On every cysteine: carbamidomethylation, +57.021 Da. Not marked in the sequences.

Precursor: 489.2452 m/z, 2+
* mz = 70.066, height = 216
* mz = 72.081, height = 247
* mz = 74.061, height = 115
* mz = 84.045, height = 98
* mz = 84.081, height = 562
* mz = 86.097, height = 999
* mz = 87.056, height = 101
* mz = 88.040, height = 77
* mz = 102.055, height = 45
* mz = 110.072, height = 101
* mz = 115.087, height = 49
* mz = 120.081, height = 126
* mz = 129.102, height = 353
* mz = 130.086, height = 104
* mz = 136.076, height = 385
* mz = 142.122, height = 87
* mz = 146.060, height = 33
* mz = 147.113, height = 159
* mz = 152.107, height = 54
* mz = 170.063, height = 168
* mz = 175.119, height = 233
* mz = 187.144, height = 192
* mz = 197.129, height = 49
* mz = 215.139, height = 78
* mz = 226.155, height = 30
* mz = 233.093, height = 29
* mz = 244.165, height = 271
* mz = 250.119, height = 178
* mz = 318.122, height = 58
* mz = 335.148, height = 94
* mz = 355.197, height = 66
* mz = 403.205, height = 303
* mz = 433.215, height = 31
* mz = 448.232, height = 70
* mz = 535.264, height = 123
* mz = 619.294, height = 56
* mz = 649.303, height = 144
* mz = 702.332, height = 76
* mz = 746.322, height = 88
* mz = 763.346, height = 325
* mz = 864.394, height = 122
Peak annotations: 175.119 is y1, 335.148 is y2, 448.232 is y3, 535.264 is y4, 649.303 is y5, 763.346 is y6, 864.394 is y7, 215.139 is b2, 318.122 is y2-NH3, 746.322 is y6-NH3, 197.129 is b2-H2O, 187.144 is a2, 74.061 is Imm-T, 86.097 is Imm-L/I, 87.056 is Imm-N
Peptide: LTNNSICR [0.99]
Chemical formula: C38H68N14O14S
Monoisotopic mass: 976.4760 Da
Cleavages seen: 7 of 7
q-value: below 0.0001
Order not fixed by the main ion series: none

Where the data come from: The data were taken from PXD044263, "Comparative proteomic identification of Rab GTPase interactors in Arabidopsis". The material is from Arabidopsis thaliana. Conditions of this sample: strain: Col-0; material: roots; treatment: naphthyl acetic acid; dose: 5 µM; time: 3 days after treatment (17 days growth); medium: 0.3x Murashige and Skoog, 1% sucrose, liquid; extract: anti-GFP co-immunoprecipitation of crosslinked microsomes. The peptides come from proteins digested with trypsin. The spectra were recorded on Q Exactive.